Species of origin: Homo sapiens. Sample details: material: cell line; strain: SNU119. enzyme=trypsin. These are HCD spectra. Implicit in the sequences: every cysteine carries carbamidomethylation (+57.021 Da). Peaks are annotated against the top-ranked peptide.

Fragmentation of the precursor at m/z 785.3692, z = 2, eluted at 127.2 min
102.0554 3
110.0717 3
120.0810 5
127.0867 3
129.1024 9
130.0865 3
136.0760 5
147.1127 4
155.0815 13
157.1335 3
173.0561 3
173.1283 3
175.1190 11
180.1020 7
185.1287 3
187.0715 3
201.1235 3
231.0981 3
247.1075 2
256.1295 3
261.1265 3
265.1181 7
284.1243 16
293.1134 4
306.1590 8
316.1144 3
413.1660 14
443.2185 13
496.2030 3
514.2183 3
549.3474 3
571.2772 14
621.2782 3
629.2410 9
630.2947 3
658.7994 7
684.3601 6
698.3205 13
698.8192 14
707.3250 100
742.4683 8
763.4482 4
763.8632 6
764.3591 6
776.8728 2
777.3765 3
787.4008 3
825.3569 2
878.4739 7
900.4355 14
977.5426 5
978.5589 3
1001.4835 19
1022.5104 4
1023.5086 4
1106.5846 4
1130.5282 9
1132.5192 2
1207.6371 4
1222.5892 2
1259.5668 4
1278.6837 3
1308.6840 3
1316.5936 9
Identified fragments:
707.3250 y12++
1001.4835 y8
284.1243 int(PGE)
698.8192 b12++ M+1
413.1660 int(PGEE)
900.4355 y7
571.2772 y4
155.0815 int(PG)
698.3205 b12++
443.2185 y3
175.1190 y1
129.1024 a1
1130.5282 y9
1316.5936 y11
629.2410 int(PGEETD)
306.1590 y2
658.7994 y11++
684.3601 y5
1259.5668 y10
127.0867 int(PG-CO)
630.2947 y10++
102.0554 imm. E
187.0715 int(GE)
316.1144 int(GEE)
621.2782 y10-H2O++
514.2183 int(PGEET)
231.0981 int(ET)
110.0717 imm. H
Sequence: (carb)-IPGEETDTIQHMR [high]
Chemical formula: C64H104N20O24S; Calculated monoisotopic mass: 1568.7253 Da; Precursor mass error: -0.9 ppm; Explained intensity: 70%; Source protein: Carnitine O-palmitoyltransferase 1, liver isoform (CPT1A, P50416); Position in protein: 317-329; Neutral mass: 1568.724 Da